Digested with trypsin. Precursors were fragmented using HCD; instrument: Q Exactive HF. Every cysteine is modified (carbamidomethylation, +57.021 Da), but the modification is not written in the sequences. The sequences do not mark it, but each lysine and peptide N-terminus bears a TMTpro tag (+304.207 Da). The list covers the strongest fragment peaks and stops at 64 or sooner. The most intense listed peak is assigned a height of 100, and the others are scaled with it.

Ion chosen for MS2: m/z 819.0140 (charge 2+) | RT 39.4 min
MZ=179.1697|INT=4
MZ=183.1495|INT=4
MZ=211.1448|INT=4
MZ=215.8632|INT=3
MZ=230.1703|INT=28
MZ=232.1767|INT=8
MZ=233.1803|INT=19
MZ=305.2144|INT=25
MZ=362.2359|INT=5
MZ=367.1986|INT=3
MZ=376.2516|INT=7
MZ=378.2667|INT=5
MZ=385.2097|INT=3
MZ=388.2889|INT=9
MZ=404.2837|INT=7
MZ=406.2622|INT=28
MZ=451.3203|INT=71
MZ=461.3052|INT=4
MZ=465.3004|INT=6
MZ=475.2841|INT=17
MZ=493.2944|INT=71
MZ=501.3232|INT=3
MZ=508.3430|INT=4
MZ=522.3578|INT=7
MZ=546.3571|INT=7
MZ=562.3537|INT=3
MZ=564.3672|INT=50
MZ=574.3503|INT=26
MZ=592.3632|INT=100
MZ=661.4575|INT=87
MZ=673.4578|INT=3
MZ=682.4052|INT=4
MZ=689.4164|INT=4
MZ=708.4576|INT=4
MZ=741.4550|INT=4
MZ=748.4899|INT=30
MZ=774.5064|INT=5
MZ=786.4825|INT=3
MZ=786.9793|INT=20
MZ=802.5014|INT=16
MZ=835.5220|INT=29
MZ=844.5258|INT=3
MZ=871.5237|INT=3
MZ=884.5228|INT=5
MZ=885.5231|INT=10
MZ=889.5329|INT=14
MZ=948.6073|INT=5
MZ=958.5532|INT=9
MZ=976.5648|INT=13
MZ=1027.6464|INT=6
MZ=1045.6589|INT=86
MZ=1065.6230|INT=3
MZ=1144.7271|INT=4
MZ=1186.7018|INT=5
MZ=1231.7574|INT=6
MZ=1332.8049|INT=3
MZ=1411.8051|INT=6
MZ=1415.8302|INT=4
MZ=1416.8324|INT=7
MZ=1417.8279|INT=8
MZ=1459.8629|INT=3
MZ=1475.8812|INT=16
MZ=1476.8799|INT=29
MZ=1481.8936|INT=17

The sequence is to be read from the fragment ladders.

Converting the precursor at m/z 819.0140 (2+) to neutral mass gives 1636.013 Da.

y series, C-terminal end first, starting from the mass of water plus a proton (19.018):
y1 451.3203: +432.3025 = K(+304.21)
y3 661.4575: +210.1372 = perhaps L/I + P (order unknown)
y4 748.4899: +87.0324 = S
y5 835.5220: +87.0321 = S
y6 948.6073: +113.0853 = L/I
y7 1045.6589: +97.0516 = P
y8 1144.7271: +99.0682 = V
y9 1231.7574: +87.0303 = S
What is left from the last y ion to MH+: 405.26 = T with the terminal +304.21

b series read N-terminus first; origin at a proton (1.007):
b1 406.2622: +405.2549 = T with the terminal +304.21
b2 493.2944: +87.0322 = S
b3 592.3632: +99.0688 = V
b4 689.4164: +97.0532 = P
b5 802.5014: +113.0850 = L/I
b6 889.5329: +87.0315 = S
b7 976.5648: +87.0319 = S
b9 1186.7018: +210.1370 = perhaps L/I + P (order unknown)
From the last b ion to the whole peptide (MH+ - H2O): 432.31 = K(+304.21)

Putting the steps together: TSVPLSS(210.1370 Da)K. This is not a full sequence. L stands for leucine or isoleucine, which have the same mass.

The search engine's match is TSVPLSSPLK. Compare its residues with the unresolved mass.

PL weighs 210.137, for the gap of 210.1370.
Whole peptide: calculated 1636.006 Da, measured 1636.013.

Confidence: secure
Interpreted peaks:
451.32 y1
661.46 y3
748.49 y4
835.52 y5
948.61 y6
1045.66 y7
1144.73 y8
1231.76 y9
406.26 b1
493.29 b2
592.36 b3
689.42 b4
802.50 b5
889.53 b6
976.56 b7
1186.70 b9
1027.65 y7-H2O
475.28 b2-H2O
574.35 b3-H2O
871.52 b6-H2O
958.55 b7-H2O
378.27 a1
465.30 a2
564.37 a3
774.51 a5
183.15 internal PL-CO
211.14 internal PL
385.21 internal PLSS
305.21 cleaved tag